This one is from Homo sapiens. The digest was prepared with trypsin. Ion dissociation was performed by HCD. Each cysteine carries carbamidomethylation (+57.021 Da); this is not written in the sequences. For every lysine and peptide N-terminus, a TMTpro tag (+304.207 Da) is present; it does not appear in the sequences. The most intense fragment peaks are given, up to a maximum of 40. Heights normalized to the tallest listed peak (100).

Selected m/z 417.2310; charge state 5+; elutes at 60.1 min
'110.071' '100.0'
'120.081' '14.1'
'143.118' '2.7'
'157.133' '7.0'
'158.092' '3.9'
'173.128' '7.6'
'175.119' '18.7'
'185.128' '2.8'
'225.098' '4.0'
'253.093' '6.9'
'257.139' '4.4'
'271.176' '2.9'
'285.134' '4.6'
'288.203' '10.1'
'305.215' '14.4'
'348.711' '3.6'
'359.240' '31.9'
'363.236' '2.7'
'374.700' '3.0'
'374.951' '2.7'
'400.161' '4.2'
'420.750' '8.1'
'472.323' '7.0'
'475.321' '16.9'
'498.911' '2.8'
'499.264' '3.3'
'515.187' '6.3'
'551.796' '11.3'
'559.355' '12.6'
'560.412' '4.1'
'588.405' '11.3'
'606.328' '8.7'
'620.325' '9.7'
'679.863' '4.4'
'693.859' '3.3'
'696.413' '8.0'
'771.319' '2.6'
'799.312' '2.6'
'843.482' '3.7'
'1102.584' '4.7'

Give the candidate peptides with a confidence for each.
LGLHDFDHFHSLAIR
Reliability: near certain, 99%

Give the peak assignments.
y1 (175.119), y2 (288.203), y3 (359.240), y4 (472.323), y5 (559.355), y6 (696.413), y6^2 (348.711), y7 (843.482), y12^3 (498.911), b2 (475.321), b3 (588.405), b4^2 (363.236), b5^2 (420.750), b7 (1102.584), b7^2 (551.796), b8^2 (620.325), b9^2 (693.859), y1-NH3 (158.092), y2-NH3 (271.176), a3 (560.412), internal LA-CO (157.133), internal LA (185.128), internal HS (225.098), internal HD (253.093), internal HF-CO (257.139), internal HF (285.134), internal HDF (400.161), internal HDFD (515.187), immonium H (110.071), immonium F (120.081), intact tag (305.215)

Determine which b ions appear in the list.
b2, b3, b4, b5, b7, b8 and b9.

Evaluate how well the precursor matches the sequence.
That is an error of +2.6 ppm, since the calculated m/z is 417.2299.

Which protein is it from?
RNA 5'-monophosphate methyltransferase (BCDIN3D, Q7Z5W3), residues 213 to 227.